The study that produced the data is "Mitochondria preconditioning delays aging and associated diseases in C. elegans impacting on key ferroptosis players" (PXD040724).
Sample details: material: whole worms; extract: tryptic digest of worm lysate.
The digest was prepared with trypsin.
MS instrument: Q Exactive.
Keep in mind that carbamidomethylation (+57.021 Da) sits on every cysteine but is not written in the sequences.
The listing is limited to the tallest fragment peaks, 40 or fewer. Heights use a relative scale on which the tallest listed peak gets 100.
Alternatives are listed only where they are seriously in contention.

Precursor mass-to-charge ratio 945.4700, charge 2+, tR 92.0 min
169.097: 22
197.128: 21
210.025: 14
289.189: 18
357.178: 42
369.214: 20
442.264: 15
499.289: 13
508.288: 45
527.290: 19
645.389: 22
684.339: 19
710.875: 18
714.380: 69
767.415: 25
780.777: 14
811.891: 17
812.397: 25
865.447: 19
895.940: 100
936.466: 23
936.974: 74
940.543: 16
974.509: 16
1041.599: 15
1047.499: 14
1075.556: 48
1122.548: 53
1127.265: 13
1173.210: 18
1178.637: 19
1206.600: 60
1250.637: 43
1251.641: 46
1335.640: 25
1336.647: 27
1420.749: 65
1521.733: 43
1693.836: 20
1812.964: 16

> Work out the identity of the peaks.
PA internal	169.097
b2	197.128
y3	289.189
b4	369.214
y5-H2O	499.289
y6	645.389
b6	684.339
y14 2+	811.891
y14 2+ 13C	812.397
y16 2+	895.940
parent-H2O 2+	936.466
parent-NH3 2+	936.974
y9	974.509
y10	1075.556
y11	1206.600
y12	1335.640
y12 13C	1336.647
y13	1521.733
y15	1693.836

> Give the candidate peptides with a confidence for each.
1) VPATWEMTAEEKLDAAK | confident

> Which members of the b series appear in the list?
b2, b4 and b6.

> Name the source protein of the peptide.
peptidylprolyl isomerase (fkb-6, O45418), residues 239 to 255.

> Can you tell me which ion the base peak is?
The signal at m/z 895.940 corresponds to y16 2+, namely the last 16 residues (PATWEMTAEEKLDAAK), charge 2+.

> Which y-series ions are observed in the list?
y3, y6, y9, y10, y11, y12, y13, y14, y15 and y16.